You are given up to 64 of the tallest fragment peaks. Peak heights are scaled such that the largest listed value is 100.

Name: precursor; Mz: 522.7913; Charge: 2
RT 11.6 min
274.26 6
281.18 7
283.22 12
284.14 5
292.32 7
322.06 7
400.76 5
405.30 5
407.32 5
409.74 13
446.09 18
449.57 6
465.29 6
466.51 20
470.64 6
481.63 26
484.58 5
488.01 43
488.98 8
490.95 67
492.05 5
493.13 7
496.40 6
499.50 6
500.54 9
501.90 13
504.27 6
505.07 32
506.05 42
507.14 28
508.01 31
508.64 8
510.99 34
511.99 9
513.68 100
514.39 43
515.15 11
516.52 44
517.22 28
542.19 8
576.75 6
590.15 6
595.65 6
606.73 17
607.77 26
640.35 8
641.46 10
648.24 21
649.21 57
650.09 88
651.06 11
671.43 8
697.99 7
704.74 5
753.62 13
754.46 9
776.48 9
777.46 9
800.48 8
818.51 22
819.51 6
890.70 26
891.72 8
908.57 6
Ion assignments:
| m/z | ion |
|---|---|
| 292.32 | y2 |
| 405.30 | y3 |
| 671.43 | y5 |
| 818.51 | y6 |
| 466.51 | y7²⁺ |
| 640.35 | b5 |
| 753.62 | b6 |
| 890.70 | b7 |
| 446.09 | b7²⁺ |
| 274.26 | y2-H2O |
| 800.48 | y6-H2O |
| 513.68 | precursor-H2O²⁺ |
| 819.51 | y6 M+1 |
| 891.72 | b7 M+1 |
What it could be:
- ILM[Oxidation]EHIHK[Label:13C(6)15N(2)], probability 99%
PTMs: oxidation on M3 and a heavy SILAC label on K8 | Molecular formula: C40[13C]6H77N11[15N]2O12S | Calculated monoisotopic mass: 1043.5677 Da | Precursor error: +0.3 ppm | Matched intensity: 22% | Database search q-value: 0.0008 | Protein: Large ribosomal subunit protein eL19 (Rpl19, P84099)

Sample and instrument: The material is from Mus musculus. Recorded for this sample: strain: MIN6; material: cell lysate; treatment: RNA pull-down; bait: Pax6os1 (heavy) mixed with Slc16a1 3' UTR control (light). Digest: trypsin. Instrument: Orbitrap Fusion; fragmentation: CID. Expect fragment mass errors of up to 0.5 m/z.